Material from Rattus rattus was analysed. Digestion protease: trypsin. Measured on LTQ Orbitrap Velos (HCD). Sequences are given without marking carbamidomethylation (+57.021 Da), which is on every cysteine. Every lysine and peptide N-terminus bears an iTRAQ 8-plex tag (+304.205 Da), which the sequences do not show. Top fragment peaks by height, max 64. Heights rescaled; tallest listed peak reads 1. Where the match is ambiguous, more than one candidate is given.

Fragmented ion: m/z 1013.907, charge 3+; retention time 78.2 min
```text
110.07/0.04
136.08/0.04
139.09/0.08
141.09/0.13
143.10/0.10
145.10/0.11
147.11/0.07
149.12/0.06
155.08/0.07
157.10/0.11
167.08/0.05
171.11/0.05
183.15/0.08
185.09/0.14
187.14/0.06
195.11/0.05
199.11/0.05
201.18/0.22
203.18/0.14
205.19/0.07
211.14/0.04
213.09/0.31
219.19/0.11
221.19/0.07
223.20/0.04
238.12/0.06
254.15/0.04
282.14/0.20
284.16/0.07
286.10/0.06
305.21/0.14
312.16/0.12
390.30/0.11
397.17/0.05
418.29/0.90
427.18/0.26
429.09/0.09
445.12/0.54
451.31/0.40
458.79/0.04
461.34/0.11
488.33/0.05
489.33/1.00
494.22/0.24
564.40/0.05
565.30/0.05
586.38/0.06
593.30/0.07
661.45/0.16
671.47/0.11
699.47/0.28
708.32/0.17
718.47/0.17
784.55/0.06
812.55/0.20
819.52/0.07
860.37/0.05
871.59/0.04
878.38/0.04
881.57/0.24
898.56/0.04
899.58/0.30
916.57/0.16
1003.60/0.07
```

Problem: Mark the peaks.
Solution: y1 +K 451.31, y2 +L 564.40, y3 +P 661.45, y4 +G 718.47, y5 +T 819.52, y6 +P 916.57, y6^2+ 458.79, y7 +S 1003.60, b1 +L 418.29, b2 +A 489.33, b3 +P 586.38, b4 +L 699.47, b5 +L 812.55, b6 +S 899.58, y6-H2O 898.56, b6-H2O 881.57, a1 390.30, a2 461.34, a4 671.47, a5 784.55, a6 871.59, GP internal 155.08, SP-CO internal 157.10, SP-H2O internal 167.08, PT-CO internal 171.11, PL-CO internal 183.15, SP internal 185.09, PP internal 195.11, PT internal 199.11, PL internal 211.14, PD internal 213.09, SPP internal 282.14, PDV internal 312.16, PSPD internal 397.17, PDVD internal 427.18, PPSPD internal 494.22, PPSPDV internal 593.30, whole tag 305.21

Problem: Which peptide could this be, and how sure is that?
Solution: LAPLLSPPSPDVDSTLESPTGPLK - 99%

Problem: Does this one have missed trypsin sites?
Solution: Count: 0.